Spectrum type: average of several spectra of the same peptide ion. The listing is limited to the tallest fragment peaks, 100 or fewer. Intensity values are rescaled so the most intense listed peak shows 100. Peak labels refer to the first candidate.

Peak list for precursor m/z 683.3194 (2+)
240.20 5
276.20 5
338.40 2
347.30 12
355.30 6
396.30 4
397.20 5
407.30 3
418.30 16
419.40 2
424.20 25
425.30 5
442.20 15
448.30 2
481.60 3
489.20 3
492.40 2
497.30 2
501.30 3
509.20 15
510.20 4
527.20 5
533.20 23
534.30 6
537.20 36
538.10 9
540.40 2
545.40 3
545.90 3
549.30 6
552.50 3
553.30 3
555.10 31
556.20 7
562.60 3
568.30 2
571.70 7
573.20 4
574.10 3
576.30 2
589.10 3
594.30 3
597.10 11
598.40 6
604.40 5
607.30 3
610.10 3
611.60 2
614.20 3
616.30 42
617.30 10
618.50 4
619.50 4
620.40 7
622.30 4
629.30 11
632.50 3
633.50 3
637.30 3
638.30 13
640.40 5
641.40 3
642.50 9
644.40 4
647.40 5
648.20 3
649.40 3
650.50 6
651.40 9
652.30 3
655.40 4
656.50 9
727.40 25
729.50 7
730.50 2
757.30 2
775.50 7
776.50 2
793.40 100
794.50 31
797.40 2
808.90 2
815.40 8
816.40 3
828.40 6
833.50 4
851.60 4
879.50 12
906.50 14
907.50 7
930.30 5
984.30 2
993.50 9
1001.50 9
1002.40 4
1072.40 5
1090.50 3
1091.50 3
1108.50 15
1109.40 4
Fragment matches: {"y2": 276.20, "y3": 347.30, "y4": 418.30, "y5": 533.20, "y7": 793.40, "y8": 906.50, "y9": 993.50, "y10": 1108.50, "y10++": 555.10, "b5": 573.20, "y10-NH3": 1091.50, "b2-H2O": 240.20, "b4-H2O": 442.20, "b7-H2O": 815.40, "b8-H2O": 930.30, "b9-H2O": 1001.50, "b10-H2O": 1072.40, "y4 13C": 419.40, "y5 13C": 534.30, "y7 13C": 794.50, "y8 13C": 907.50, "y10 13C": 1109.40}
Call: EQDSIIM[Oxidation]DAATR
Chance of being right: 0.99
Mods: oxidation on M7 | Monoisotopic mass: 1364.6242 Da | Matched intensity: 41% | Bonds covered: 8 of 11 | Taxon: Escherichia coli | Order not shown by the fragments: E1-Q2, I6-M7, T11-R12

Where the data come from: The sample was prepared from Escherichia coli. How were the ions fragmented? By CID. Fragment masses are of low resolution, good to about 0.5 m/z.